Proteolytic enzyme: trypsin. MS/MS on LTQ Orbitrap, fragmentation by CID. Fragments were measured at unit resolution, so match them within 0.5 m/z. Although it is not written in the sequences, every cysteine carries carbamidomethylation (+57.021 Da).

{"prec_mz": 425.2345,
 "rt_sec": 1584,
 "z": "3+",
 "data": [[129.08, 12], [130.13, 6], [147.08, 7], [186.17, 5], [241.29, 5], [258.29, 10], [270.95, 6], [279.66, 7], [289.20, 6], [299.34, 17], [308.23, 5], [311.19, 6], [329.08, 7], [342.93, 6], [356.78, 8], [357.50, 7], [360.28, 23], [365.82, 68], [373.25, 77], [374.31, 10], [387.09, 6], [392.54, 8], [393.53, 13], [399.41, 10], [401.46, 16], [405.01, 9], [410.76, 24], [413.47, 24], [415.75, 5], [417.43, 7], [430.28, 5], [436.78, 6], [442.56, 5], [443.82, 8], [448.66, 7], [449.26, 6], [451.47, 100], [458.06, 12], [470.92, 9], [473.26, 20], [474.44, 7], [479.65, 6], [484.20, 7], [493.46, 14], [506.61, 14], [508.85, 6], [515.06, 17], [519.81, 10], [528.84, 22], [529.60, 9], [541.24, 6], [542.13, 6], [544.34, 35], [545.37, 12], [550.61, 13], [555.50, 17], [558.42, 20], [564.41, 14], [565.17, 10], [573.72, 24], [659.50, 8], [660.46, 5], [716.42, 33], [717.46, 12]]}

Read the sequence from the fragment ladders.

The precursor's neutral mass is 1272.682 Da, given m/z 425.2345 and charge 3+.

The y series is read from the C-terminus and starts from water plus a proton (19.018):
y1 147.08: +128.06 = K/Q
y3 289.20: +142.12 = maybe A + A
y4 360.28: +71.08 = A
y5 473.26: +112.98 = L/I
y6 544.34: +71.08 = A
y7 659.50: +115.16 = D
y8 716.42: +56.92 = G
Final y -> MH+: 557.27 = a gap, not read here

The b-ion series, read from the N-terminus, with a start of 1.007 (one proton):
b2 258.29: +257.28 = a gap that may be A + W, or C(+57.02) + P, or E + K/Q, or R + T (this step gives no order)
b3 373.25: +114.96 = D
b4 430.28: +57.03 = G
b5 558.42: +128.14 = K/Q

Combined: <257.28>DG(K/Q)GDALA<142.12>(K/Q). These steps give only the mass of each gap. Leu and Ile weigh the same, so both are written L.

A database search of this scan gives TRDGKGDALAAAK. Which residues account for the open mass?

TR accounts for the 257.28 gap (calc. 257.149).
AA accounts for the 142.12 gap (calc. 142.074).
Total: 1272.679 Da calculated, 1272.682 Da from the precursor.

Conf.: 99%
Assigned peaks: 451.47 y10++ | 373.25 b3 | 365.82 b7++ | 544.34 y6 | 716.42 y8 | 360.28 y4 | 528.84 b11++ | 558.42 b5 | 473.26 y5 | 299.34 b6-H2O++ | 555.50 b12-H2O++ | 401.46 b8++ | 493.46 b10++ | 564.41 b12++ | 717.46 y8 M+1 | 458.06 b9++ | 545.37 y6 M+1 | 258.29 b2 | 374.31 b3 M+1 | 519.81 b11-H2O++ | 659.50 y7 | 356.78 b7-H2O++ | 474.44 y5 M+1 | 147.08 y1 | 279.66 b5++ | 289.20 y3 | 508.85 y11++ | 430.28 b4 | 308.23 b6++